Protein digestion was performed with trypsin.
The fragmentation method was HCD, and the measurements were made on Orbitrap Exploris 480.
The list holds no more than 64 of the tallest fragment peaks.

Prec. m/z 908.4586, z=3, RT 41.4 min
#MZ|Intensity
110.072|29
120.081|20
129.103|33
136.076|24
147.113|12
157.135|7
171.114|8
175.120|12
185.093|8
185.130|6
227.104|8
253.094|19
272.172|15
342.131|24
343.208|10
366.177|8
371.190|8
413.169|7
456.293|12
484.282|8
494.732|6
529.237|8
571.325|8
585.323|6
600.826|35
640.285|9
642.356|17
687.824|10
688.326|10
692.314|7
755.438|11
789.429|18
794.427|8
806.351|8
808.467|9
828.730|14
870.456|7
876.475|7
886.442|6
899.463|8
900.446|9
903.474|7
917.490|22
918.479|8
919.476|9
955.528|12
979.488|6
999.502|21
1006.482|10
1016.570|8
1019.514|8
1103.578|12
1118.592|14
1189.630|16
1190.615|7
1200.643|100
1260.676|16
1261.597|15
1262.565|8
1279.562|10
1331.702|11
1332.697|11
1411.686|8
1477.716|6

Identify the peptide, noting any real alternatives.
{"HDIYYNTVDGTLAAAYFYKDLAAK": "99%"}

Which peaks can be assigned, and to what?
110.07 -> immonium H; 120.08 -> immonium F; 129.10 -> y1-H2O; 136.08 -> immonium Y; 147.11 -> y1; 253.09 -> b2; 366.18 -> b3; 494.73 -> b8-H2O^2; 529.24 -> b4; 640.29 -> b11^2; 687.82 -> b12-H2O^2; 688.33 -> b12-H2O^2 isotope; 806.35 -> b6; 808.47 -> y7; 955.53 -> y8; 1118.59 -> y9; 1189.63 -> y10; 1260.68 -> y11; 1279.56 -> b11; 1331.70 -> y12; 1332.70 -> y12 isotope

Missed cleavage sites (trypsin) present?
Yes; the enzyme missed 1, after K19.

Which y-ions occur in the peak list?
y1, y7, y8, y9, y10, y11 and y12.

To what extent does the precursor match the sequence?
The error is +9.6 ppm relative to the theoretical m/z of 908.4499.

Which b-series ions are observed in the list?
b2, b3, b4, b6 and b11.